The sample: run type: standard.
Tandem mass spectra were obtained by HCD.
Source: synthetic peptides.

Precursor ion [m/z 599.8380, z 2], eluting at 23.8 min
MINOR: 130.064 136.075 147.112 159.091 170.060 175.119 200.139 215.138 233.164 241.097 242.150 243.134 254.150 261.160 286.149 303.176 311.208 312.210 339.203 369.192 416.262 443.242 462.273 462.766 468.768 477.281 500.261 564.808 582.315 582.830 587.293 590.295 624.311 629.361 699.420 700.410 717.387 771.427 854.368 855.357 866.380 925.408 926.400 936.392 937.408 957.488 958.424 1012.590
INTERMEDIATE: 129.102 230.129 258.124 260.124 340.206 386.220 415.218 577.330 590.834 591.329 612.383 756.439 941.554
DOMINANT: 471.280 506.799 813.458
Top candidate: WAKGGSPVLGAR, probability 99%
PTMs: none
Monoisotopic mass: 1197.6618 Da
Share of listed intensity explained: 73%
Measured neutral mass: 1197.661 Da
Explained peaks: 175.119 y(1), 303.176 y(3), 416.262 y(4), 612.383 y(6), 699.420 y(7), 756.439 y(8), 813.458 y(9), 941.554 y(10), 471.280 y(10)++, 1012.590 y(11), 506.799 y(11)++, 258.124 b(2), 386.220 b(3), 443.242 b(4), 500.261 b(5), 587.293 b(6), 286.149 y(3)-NH3, 462.273 y(10)-H2O++, 462.766 y(10)-NH3++, 369.192 b(3)-NH3, 230.129 a(2), 590.834 parent-H2O++, 591.329 parent-NH3++, 200.139 internal AK, 242.150 internal LGA, 159.091 W immonium